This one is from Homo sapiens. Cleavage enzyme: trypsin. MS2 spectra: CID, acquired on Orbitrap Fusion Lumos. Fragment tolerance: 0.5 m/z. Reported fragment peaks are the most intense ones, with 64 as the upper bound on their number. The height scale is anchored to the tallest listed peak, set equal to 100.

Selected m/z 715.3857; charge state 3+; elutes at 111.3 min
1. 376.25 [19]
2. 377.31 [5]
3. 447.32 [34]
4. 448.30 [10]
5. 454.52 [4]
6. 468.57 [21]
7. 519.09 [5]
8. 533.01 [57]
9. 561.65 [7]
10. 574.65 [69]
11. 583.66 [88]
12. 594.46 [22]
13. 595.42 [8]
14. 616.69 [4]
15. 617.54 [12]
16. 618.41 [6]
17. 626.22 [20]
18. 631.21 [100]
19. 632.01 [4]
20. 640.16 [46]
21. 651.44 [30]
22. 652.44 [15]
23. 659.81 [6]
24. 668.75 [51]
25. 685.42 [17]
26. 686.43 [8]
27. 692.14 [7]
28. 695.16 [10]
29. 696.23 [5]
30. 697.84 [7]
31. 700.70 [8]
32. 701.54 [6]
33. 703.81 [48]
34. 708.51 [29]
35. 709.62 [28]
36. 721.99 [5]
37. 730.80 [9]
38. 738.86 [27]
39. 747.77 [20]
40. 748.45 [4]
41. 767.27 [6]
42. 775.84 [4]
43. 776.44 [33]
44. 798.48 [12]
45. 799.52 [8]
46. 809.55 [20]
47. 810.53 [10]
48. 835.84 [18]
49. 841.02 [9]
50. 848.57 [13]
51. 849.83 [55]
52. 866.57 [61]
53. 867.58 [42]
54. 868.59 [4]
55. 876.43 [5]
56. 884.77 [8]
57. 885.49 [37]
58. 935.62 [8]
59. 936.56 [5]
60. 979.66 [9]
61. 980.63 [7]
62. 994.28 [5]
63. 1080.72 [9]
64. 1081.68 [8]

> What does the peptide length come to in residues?
15 residues.

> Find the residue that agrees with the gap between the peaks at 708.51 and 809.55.
Difference 101.04, in line with threonine (T) (residue mass 101.05).

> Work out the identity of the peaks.
376.25 [y1+], 447.32 [y2+], 594.46 [y3+], 651.44 [y4+], 708.51 [y5+], 809.55 [y6+], 866.57 [y7+], 979.66 [y8+], 1080.72 [y9+], 730.80 [y12++], 685.42 [b3+], 798.48 [b4+], 935.62 [b5+], 468.57 [b5++], 533.01 [b6++], 583.66 [b7++], 640.16 [b8++], 668.75 [b9++], 747.77 [b11++], 849.83 [b13++], 848.57 [y7-H2O+], 377.31 [y1+ isotope], 448.30 [y2+ isotope], 595.42 [y3+ isotope], 652.44 [y4+ isotope], 686.43 [b3+ isotope], 810.53 [y6+ isotope], 867.58 [y7+ isotope], 936.56 [b5+ isotope], 980.63 [y8+ isotope], 1081.68 [y9+ isotope]

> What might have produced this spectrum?
(tmt)-YYELHETIGTGGFAK(tmt) - 0.99